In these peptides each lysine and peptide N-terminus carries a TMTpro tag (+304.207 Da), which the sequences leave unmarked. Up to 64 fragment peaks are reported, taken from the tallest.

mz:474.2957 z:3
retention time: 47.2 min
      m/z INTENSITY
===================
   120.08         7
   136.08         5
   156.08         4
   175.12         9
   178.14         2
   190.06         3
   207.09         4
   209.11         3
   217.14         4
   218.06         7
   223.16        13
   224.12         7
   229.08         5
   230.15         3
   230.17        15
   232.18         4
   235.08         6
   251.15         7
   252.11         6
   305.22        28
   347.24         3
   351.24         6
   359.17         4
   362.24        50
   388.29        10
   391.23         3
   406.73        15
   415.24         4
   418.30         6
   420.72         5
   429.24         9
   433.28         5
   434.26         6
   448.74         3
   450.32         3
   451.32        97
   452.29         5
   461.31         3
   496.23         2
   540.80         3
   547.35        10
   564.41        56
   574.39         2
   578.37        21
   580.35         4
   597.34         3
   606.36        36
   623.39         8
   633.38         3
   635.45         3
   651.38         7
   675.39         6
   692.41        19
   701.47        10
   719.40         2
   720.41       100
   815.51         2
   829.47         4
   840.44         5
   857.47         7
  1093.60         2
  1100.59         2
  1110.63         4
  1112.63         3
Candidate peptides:
- GPFNHIK (confidence 95%)
Mods: only the fixed ones; Formula: C54[13C]14H107N13[15N]4O15; Error: +11.9 ppm; Explained intensity: 72%; Backbone bonds with an ion: 5 of 6; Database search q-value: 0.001; Source protein: Voltage-gated inwardly rectifying potassium channel KCNH7 (Kcnh7, Q9ER47); Residues: 305-311; Residues the ladder does not order: P2-F3
Labelled peaks: Imm-F 120.08; internal HI-CO 223.16; internal NH-CO 224.12; internal HI 251.15; internal NH 252.11; cleaved tag 305.22; y3++ 351.24; internal PFN 359.17; b1 362.24; b5-NH3++ 420.72; b5++ 429.24; y1 451.32; internal PFNH 496.23; y2 564.41; a3 578.37; b3 606.36; a4 692.41; y3 701.47; b4 720.41; y4 815.51; a5 829.47; b5-NH3 840.44; b5 857.47

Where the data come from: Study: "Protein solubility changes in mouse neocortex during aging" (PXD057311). Sample organism: Mus musculus. Conditions of this sample: run type: fraction series; material: neocortex; fraction: basic pH fraction 20. Protease for the digest: trypsin. Instrument: Orbitrap Exploris 480 (fragmentation by HCD).